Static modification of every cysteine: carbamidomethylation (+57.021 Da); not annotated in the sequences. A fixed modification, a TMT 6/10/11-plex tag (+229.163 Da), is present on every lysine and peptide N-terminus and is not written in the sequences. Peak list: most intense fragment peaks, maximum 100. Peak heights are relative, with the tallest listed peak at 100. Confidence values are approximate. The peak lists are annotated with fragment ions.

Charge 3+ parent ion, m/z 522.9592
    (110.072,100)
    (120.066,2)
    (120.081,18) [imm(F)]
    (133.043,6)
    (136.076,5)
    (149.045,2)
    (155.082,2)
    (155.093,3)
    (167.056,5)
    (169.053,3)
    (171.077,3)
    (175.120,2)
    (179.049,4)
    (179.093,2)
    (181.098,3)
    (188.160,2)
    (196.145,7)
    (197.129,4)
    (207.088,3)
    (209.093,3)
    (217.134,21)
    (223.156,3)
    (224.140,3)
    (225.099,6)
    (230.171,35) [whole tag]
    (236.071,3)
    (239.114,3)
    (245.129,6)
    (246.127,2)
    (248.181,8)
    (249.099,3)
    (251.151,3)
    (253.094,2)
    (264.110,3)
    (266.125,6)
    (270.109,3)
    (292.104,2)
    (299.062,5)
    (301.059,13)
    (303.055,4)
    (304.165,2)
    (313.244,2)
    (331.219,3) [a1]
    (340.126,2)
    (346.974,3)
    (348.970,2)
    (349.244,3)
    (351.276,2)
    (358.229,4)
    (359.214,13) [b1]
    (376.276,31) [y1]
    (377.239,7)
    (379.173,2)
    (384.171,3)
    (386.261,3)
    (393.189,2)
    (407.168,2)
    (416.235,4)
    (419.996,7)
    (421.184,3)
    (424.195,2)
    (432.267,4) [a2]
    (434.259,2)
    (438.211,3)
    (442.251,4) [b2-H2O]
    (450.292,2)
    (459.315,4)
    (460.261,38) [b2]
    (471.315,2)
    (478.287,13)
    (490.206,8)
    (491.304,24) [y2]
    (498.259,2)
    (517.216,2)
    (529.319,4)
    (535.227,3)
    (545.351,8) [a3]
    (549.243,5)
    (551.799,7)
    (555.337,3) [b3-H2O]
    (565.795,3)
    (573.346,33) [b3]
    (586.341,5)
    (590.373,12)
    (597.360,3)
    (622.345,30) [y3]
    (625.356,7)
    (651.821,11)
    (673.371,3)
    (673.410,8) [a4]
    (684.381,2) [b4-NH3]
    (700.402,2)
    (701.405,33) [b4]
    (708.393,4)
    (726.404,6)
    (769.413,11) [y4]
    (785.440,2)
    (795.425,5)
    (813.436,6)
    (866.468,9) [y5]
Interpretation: ETLQPFMN[+0.9840]K
Assignment confidence: 0.99
Alternative assignments: none
Chemical formula: C65[13C]8H117N13[15N]2O20S; Precursor mass error: +1.8 ppm; Intensity explained: 41%; Source protein: Ectonucleoside triphosphate diphosphohydrolase 4 (Entpd4, Q9DBT4); Measured neutral mass: 1565.856 Da; Residues whose order the peaks leave open: none

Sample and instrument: Sample: Mus musculus. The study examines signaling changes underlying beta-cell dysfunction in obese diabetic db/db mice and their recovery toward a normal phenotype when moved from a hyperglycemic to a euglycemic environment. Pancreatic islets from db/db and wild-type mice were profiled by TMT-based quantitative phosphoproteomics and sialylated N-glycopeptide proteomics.